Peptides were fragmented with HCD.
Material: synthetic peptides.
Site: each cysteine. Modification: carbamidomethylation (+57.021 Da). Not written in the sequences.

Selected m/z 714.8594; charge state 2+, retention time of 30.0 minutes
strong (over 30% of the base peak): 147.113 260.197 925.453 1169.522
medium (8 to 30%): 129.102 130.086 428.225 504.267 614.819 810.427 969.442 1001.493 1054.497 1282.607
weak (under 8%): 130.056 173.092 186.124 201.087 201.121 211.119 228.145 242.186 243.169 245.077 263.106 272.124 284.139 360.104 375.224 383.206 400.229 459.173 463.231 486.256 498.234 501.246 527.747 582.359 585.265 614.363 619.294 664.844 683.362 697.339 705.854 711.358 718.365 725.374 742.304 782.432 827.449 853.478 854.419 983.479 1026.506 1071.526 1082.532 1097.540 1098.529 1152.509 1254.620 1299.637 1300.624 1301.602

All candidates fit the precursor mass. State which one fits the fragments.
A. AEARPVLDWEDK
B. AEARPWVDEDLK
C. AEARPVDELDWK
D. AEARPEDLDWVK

Option B: AEARPWVDEDLK.

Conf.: 0.99
Interpreted peaks:
- y1, 147.113
- y2, 260.197
- y3, 375.224
- y4, 504.267
- y5, 619.294
- y6, 718.365
- y8, 1001.493
- y8++, 501.246
- y10++, 614.819
- b2, 201.087
- b3, 272.124
- b4, 428.225
- b6, 711.358
- b7, 810.427
- b8, 925.453
- b8++, 463.231
- b9, 1054.497
- b9++, 527.747
- b10, 1169.522
- b10++, 585.265
- b11, 1282.607
- y1-H2O, 129.102
- y1-NH3, 130.086
- y2-H2O, 242.186
- y2-NH3, 243.169
- y4-H2O, 486.256
- y8-H2O, 983.479
- a2, 173.092
- a4, 400.229
- a6, 683.362
- a7, 782.432
- a9, 1026.506
- precursor-H2O++, 705.854
- int(AR), 228.145
- int(DE), 245.077
- int(PW), 284.139
- int(DED), 360.104
- int(PWV), 383.206
- int(VDED), 459.173
- int(PWVD), 498.234
- int(PWVDED), 742.304